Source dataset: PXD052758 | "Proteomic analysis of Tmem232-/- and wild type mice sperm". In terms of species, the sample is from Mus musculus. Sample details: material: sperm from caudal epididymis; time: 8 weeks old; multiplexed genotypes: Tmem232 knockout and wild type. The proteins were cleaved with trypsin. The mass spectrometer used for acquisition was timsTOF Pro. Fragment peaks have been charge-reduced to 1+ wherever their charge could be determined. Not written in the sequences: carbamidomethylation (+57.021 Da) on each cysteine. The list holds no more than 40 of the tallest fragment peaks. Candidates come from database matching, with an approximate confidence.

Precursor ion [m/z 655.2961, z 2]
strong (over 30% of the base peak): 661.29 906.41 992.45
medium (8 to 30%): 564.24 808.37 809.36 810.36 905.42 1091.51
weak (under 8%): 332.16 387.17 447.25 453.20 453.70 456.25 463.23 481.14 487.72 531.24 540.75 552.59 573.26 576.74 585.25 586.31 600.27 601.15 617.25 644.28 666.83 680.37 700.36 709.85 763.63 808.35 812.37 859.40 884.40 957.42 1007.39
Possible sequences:
1) SMVSPFPGMNDK - 0.99
PTMs: none | Elemental formula: C56H88N14O18S2 | Intensity explained: 58% | Bond coverage: 6 of 11 | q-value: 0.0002 | Protein match: Probable serine carboxypeptidase CPVL (Cpvl, Q9D3S9) | Location: 63-74 | Residues the ladder does not order: S1-M2, G8-K12
Fragment ions: internal SPF (332.16); b(4)-H2O (387.17); y(8)++ (453.20); y(8)++ 13C (453.70); y(9)-H2O++ (487.72); y(5) (564.24); y(6)-NH3 (644.28); y(6) (661.29); y(7) (808.37); y(8) (905.42); y(9) (992.45); y(10) (1091.51)